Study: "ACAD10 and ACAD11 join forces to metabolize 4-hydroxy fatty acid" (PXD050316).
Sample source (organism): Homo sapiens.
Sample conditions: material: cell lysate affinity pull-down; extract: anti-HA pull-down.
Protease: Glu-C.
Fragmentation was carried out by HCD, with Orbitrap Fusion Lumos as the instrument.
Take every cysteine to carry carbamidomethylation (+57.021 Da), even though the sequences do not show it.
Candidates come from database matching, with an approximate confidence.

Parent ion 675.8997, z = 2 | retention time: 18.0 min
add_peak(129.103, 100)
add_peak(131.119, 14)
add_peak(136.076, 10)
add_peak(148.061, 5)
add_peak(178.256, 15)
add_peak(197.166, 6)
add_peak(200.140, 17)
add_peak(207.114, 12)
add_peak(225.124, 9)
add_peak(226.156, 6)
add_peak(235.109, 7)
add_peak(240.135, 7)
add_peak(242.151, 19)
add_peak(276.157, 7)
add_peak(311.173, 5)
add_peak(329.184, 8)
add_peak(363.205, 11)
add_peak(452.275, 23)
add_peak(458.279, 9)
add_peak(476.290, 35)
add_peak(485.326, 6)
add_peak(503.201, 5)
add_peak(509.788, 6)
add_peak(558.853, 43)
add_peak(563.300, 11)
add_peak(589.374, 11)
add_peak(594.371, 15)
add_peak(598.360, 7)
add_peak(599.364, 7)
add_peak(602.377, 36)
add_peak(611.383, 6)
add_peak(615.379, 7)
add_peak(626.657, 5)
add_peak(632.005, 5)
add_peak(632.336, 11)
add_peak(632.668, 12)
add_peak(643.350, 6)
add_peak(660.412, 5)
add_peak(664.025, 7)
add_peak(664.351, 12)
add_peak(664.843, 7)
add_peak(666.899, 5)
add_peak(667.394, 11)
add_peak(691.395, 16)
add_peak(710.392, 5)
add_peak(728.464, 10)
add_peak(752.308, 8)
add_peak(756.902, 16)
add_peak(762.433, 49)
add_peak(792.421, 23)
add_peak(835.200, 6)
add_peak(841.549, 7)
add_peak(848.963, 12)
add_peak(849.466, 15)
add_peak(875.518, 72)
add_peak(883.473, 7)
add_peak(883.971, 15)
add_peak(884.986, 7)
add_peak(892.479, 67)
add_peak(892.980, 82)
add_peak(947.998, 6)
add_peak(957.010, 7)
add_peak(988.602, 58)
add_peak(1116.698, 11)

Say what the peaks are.
148.061 -> y1; 276.157 -> y2; 563.300 -> y4; 691.395 -> y5; 762.433 -> y6; 875.518 -> y7; 988.602 -> y8; 1116.698 -> y9; 558.853 -> y9++; 594.371 -> y10++; 235.109 -> b2; 363.205 -> b3; 476.290 -> b4; 589.374 -> b5; 660.412 -> b6; 602.377 -> b10++; 458.279 -> b4-H2O; 207.114 -> a2; 666.899 -> prec-H2O++; 667.394 -> prec-NH3++; 200.140 -> internal-AK; 136.076 -> imm Y

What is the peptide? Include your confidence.
YAKLLAKRMKE, 0.99

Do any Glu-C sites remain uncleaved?
None present.

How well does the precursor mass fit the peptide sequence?
The mass error is -0.4 ppm, as the calculated m/z is 675.8999.